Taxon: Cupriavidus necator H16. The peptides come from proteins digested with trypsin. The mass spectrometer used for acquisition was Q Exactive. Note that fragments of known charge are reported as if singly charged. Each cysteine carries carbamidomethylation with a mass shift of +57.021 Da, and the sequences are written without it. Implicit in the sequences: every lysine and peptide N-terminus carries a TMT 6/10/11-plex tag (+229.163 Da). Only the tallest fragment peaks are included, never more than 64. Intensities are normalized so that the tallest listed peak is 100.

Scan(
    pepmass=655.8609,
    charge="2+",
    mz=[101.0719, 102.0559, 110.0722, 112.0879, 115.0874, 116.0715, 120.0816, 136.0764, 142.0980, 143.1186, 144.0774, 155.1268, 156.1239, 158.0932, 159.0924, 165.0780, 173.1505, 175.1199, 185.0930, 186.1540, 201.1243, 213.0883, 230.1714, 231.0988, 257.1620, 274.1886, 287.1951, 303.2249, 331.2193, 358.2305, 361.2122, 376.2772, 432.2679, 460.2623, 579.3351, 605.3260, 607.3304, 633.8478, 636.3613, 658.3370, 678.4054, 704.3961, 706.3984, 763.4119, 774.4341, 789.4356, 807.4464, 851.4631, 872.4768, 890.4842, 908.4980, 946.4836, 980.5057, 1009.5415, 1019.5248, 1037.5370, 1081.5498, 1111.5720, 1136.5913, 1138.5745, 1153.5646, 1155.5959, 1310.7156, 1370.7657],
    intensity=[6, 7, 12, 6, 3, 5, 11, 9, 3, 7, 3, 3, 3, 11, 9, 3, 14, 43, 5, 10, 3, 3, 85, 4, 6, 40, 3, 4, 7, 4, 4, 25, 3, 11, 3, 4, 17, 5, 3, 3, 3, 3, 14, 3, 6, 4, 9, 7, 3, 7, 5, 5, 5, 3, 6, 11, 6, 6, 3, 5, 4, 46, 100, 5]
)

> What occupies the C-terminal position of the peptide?
Arginine (R)

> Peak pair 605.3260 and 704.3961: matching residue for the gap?
The match is valine (V): gap 99.0701, residue mass 99.0684.

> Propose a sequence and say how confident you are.
TEFVTTEVR
Confidence in the match: 99%

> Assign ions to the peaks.
immonium E (102.0559), immonium R-NH3 (112.0879), immonium F (120.0816), y1-NH3 (158.0932), y1 (175.1199), tag ion (230.1714), y2-NH3 (257.1620), y2 (274.1886), a1 (303.2249), b1 (331.2193), a2 (432.2679), b2 (460.2623), a3 (579.3351), y5 (605.3260), b3 (607.3304), a4 (678.4054), y6 (704.3961), b4 (706.3984), b5-H2O (789.4356), b5 (807.4464), y7 (851.4631), b6-H2O (890.4842), b6 (908.4980), y8 (980.5057), a7 (1009.5415), b7-H2O (1019.5248), b7 (1037.5370), precursor (1310.7156)

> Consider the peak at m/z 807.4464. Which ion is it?
The ion at m/z 807.4464 is b5, corresponding to the first 5 residues (TEFVT), charge 1+.

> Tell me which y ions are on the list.
y1, y2, y5, y6, y7 and y8.

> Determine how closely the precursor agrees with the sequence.
The calculated m/z comes out at 655.8613, for an error of -0.6 ppm.

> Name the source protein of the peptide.
3-hydroxyisobutyryl-CoA hydrolase (H16_A2291, Q0K9D4), residues 2 to 10.